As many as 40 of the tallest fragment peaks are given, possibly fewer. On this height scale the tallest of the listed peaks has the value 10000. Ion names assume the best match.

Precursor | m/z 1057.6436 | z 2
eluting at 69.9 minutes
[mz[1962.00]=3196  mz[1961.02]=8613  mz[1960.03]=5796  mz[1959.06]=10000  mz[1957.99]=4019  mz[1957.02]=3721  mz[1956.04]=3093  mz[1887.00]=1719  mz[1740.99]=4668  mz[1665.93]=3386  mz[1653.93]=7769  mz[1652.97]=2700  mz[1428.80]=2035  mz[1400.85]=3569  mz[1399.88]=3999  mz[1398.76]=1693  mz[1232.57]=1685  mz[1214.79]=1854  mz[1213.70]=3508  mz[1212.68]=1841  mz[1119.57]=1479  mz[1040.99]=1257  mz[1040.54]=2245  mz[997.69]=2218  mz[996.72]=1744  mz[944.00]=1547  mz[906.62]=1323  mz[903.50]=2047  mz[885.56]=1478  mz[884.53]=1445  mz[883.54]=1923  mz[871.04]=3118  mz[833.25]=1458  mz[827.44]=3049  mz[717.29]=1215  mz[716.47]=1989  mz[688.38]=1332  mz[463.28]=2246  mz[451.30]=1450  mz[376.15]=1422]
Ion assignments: 451.30 (y1 +K[TMTpro]), 883.54 (y2 +K[TMTpro]), 996.72 (y3 +I), 1212.68 (y5 +SE), 1398.76 (y6 +W), 376.15 (b1 +[TMTpro]-A), 463.28 (b2 +S), 716.47 (b5 +PGV), 1213.70 (b9-H2O), 688.38 (a5), 717.29 (b5 iso1), 1214.79 (b9-H2O iso1)
Ranking:
* [TMTpro]-ASPGVWSEIK[TMTpro]K[TMTpro] - strong
Formula: C79[13C]21H163N17[15N]6O25; Monoisotopic mass: 2113.2717 Da; Error: +0.4 ppm; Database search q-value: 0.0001; Source protein: ThiJ/PfpI family protein (KY5_7926c, A0A291QN69); Position in protein: 112-122; Protein's organism: Streptomyces formicae; Neutral mass: 2113.273 Da; Order not shown by the fragments: P3-V5, S7-E8

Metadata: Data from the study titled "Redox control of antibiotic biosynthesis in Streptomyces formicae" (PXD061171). The sample was obtained from Streptomyces formicae. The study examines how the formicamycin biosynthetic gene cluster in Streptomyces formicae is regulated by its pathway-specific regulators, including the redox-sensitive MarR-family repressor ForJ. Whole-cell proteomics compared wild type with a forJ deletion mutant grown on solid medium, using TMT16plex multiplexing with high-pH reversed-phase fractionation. Sample conditions: material: whole-cell biomass; medium: SFM agar; time: 5 days growth. Proteins were subjected to digestion with trypsin. Spectra were acquired by CID fragmentation; the instrument was Orbitrap Eclipse. Fragments were measured at unit resolution, so match them within 0.5 m/z.